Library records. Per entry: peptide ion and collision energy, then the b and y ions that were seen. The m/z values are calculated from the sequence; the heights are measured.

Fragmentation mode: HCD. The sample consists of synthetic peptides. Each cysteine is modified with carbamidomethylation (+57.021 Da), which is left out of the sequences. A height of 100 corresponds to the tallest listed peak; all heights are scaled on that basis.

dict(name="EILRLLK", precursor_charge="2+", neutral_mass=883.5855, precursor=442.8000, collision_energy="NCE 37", mass_to_charge=[147.113,243.134,256.663,260.197,265.195,321.737,356.218,373.281,378.279,512.319,529.382,625.403,642.466,738.487,755.550], rel_int=[52,9,1,14,1,3,1,6,5,40,22,28,100,16,14], ion=["y1","b2","b4(2+)","y2","y4(2+)","y5(2+)","b3","y3","y6(2+)","b4","y4","b5","y5","b6","y6"])

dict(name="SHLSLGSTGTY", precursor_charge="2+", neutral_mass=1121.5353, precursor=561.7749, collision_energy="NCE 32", mass_to_charge=[182.081,225.098,283.129,298.164,338.182,340.150,392.203,425.214,441.198,471.238,538.298,595.320,682.352,783.400,840.421,941.469], rel_int=[100,79,35,2,51,4,1,22,2,8,17,33,18,9,21,13], ion=["y1","b2","y2","b6(2+)","b3","y3","b8(2+)","b4","y4","b10(2+)","b5","b6","b7","b8","b9","b10"])

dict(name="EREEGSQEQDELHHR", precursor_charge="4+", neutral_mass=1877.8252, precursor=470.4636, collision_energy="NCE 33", mass_to_charge=[175.119,225.122,281.664,312.178,346.185,403.699,415.194,449.237,467.728,532.249,544.236,562.321,601.258,688.290,691.363,806.390], rel_int=[72,37,20,100,23,42,31,88,38,74,34,27,94,30,24,42], ion=["y1","y3(2+)","y4(2+)","y2","y5(2+)","y6(2+)","b3","y3","y7(2+)","y8(2+)","b4","y4","b5","b6","y5","y6"])

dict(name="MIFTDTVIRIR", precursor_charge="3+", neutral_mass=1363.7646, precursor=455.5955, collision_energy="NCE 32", mass_to_charge=[175.119,245.132,279.198,288.203,328.732,379.256,436.769,444.304,487.293,557.388,560.827,617.369,656.457,757.504,872.531,973.579], rel_int=[7,6,1,1,1,26,5,1,17,2,100,21,1,1,2,1], ion=["y1","b2","y4(2+)","y2","y5(2+)","y6(2+)","y7(2+)","y3","y8(2+)","y4","y9(2+)","y10(2+)","y5","y6","y7","y8"])

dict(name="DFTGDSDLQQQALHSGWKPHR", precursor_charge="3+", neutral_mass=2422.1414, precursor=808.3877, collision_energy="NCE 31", mass_to_charge=[175.119,263.103,364.150,409.231,502.762,537.326,658.852,722.881,723.405,780.426,786.911,843.453,867.458,900.966,944.482,1001.996,1004.517,1030.506,1081.030,1117.601], rel_int=[41,75,22,65,9,15,17,22,26,16,34,47,35,23,55,33,32,100,66,18], ion=["y1","b2","b3","y3","y8(2+)","y4","y11(2+)","y12(2+)","y5","y6","y13(2+)","y14(2+)","y7","y15(2+)","y16(2+)","y17(2+)","y8","y18(2+)","y19(2+)","y9"])

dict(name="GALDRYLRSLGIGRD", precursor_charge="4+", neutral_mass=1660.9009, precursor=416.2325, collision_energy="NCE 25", mass_to_charge=[129.066,134.045,230.629,242.150,347.167,435.918,437.249,460.251,473.267,474.260,493.791,511.955,516.783,517.273,535.634,573.325,575.322,601.836,630.357,717.389], rel_int=[4,1,1,1,6,4,1,1,1,20,1,100,1,1,5,3,1,6,1,1], ion=["b2","y1","y4(2+)","b3","y3","y11(3+)","y8(2+)","y4","b8(2+)","y12(3+)","y9(2+)","y13(3+)","b9(2+)","y5","y14(3+)","b10(2+)","y10(2+)","b11(2+)","y6","y7"])

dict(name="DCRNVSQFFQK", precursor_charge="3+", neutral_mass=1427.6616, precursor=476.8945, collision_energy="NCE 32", mass_to_charge=[147.113,216.587,273.608,275.171,276.065,285.158,323.142,366.658,422.240,430.688,432.166,546.209,569.308,577.309,645.277,657.325,697.367,732.309,784.399,860.368,1007.436], rel_int=[22,1,12,21,4,1,12,9,36,1,19,100,56,7,36,3,24,15,39,13,3], ion=["y1","b3(2+)","b4(2+)","y2","b2","y4(2+)","b5(2+)","b6(2+)","y3","b7(2+)","b3","b4","y4","y9(2+)","b5","y10(2+)","y5","b6","y6","b7","b8"])

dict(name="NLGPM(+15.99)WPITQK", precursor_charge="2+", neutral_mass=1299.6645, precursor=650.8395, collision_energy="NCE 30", mass_to_charge=[147.113,228.134,275.171,285.156,376.219,489.303,508.765,537.276,586.356,593.818,715.323,772.435,919.471,925.460,1016.523,1073.545], rel_int=[17,57,10,17,34,6,72,81,100,20,6,59,15,2,49,86], ion=["y1","b2","y2","b3","y3","y4","y8(2+)","y9(2+)","y5","y10(2+)","b6","y6","y7","b8","y8","y9"])

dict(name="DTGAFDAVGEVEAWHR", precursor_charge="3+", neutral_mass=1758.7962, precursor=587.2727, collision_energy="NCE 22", mass_to_charge=[175.119,217.082,274.103,312.178,345.140,498.257,541.773,569.294,577.291,634.805,678.273,698.337,708.339,743.857,772.368,797.405,983.469,1082.538], rel_int=[1,19,5,1,8,1,4,3,5,21,1,2,50,12,100,2,5,1], ion=["y1","b2","b3","y2","b4","y3","y9(2+)","y4","y10(2+)","y11(2+)","b7","y5","y12(2+)","y13(2+)","y14(2+)","y6","y8","y9"])

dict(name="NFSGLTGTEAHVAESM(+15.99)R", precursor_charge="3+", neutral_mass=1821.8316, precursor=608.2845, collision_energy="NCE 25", mass_to_charge=[175.119,262.119,349.151,406.172,409.186,423.200,458.719,519.256,523.240,538.229,573.764,602.275,609.266,620.304,643.312,652.799,677.325,708.334,709.341,737.851,781.367,845.393,854.902,916.431,1045.473,1203.542], rel_int=[3,30,5,1,2,1,1,2,1,4,2,26,10,1,1,29,1,4,9,35,100,4,3,3,1,1], ion=["y1","b2","b3","b4","y3","y7(2+)","y8(2+)","b5","y9(2+)","y4","y10(2+)","y11(2+)","y5","b6","b13(2+)","y12(2+)","b7","y6","y13(2+)","y14(2+)","y15(2+)","y7","y16(2+)","y8","y9","y11"])

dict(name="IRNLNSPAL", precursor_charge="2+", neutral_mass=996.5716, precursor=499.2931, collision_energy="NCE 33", mass_to_charge=[132.102,203.139,270.192,300.192,306.185,349.701,384.235,387.224,398.227,433.746,497.319,611.362,698.394,795.447,866.484,884.495], rel_int=[23,5,4,36,4,14,6,6,8,3,9,36,100,1,47,2], ion=["y1","y2","b2","y3","b5(2+)","b6(2+)","b3","y4","b7(2+)","b8(2+)","b4","b5","b6","b7","b8","y8"])

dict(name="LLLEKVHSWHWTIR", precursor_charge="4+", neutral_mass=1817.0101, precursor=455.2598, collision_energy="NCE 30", mass_to_charge=[175.119,227.175,288.203,356.698,389.251,417.266,450.579,493.254,493.593,531.288,561.783,568.983,575.330,611.317,675.365,712.389,739.886,796.428,898.468,985.500,1122.559], rel_int=[21,33,6,17,22,2,18,13,14,100,51,32,50,29,54,24,44,10,11,18,7], ion=["y1","b2","y2","y5(2+)","y3","b7(2+)","y10(3+)","y7(2+)","y11(3+)","y12(3+)","y8(2+)","y13(3+)","y4","y9(2+)","y10(2+)","y5","y11(2+)","y12(2+)","y6","y7","y8"])

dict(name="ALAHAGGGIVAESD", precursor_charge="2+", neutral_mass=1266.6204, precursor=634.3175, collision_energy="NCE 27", mass_to_charge=[134.045,185.128,221.077,350.119,374.709,393.224,421.157,424.243,459.761,464.262,520.225,521.283,524.283,567.799,578.305,635.326,748.410,847.478,918.516,1047.558,1083.506], rel_int=[25,3,100,16,8,5,15,47,35,10,8,2,19,13,4,16,78,97,58,51,3], ion=["y1","b2","y2","y3","b9(2+)","b4","y4","b10(2+)","b11(2+)","b5","y5","b6","b12(2+)","b13(2+)","b7","b8","b9","b10","b11","b12","y12"])

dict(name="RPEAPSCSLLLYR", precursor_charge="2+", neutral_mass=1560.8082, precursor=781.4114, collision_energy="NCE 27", mass_to_charge=[175.119,254.161,383.204,454.241,499.740,556.282,612.824,694.356,703.361,998.472,1108.582,1111.556,1179.619,1224.641,1308.662,1387.704,1405.714], rel_int=[84,56,75,23,22,50,18,14,17,23,31,39,60,37,40,57,100], ion=["y1","b2","b3","b4","b9(2+)","b10(2+)","b11(2+)","b12(2+)","y12(2+)","b9","y9","b10","y10","b11","y11","b12","y12"])